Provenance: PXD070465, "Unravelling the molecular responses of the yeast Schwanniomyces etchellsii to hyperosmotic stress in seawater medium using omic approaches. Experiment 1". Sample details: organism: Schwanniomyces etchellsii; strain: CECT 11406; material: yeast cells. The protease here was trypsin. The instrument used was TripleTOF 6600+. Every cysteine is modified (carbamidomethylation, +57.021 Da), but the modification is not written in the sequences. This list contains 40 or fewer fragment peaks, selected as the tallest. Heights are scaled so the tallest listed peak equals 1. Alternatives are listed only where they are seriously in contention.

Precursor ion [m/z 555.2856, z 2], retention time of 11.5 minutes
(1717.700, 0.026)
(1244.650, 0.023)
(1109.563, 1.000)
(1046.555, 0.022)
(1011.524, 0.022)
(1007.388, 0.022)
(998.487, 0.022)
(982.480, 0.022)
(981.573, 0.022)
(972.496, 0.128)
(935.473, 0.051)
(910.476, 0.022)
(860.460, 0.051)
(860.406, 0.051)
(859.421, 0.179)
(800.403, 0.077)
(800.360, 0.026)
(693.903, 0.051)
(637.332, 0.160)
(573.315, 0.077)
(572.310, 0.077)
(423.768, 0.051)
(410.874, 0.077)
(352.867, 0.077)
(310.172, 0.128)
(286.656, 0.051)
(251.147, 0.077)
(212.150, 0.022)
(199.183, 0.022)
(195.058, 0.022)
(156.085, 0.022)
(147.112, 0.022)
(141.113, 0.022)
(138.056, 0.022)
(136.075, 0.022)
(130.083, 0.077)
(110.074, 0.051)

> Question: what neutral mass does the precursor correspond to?
Multiplying (m/z − 1.00728) by 2 gives a neutral mass of 1108.557 Da.

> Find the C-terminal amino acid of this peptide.
K (lysine).

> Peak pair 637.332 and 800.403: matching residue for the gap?
With a residue mass of 163.063, tyrosine (Y) matches the gap of 163.071.

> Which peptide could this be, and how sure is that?
1. HIDSAIYYK | 0.98

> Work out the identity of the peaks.
immonium H 110.07
y1-NH3 130.08
immonium Y 136.08
y1 147.11
b2 251.15
y2 310.17
b6 637.33
b7 800.40
y7 859.42
y8 972.50

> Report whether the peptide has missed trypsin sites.
Missed cleavages: none.

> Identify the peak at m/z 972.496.
For m/z 972.496, the assignment is y8: the last 8 residues (IDSAIYYK), charge 1+.

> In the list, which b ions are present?
b2, b6 and b7.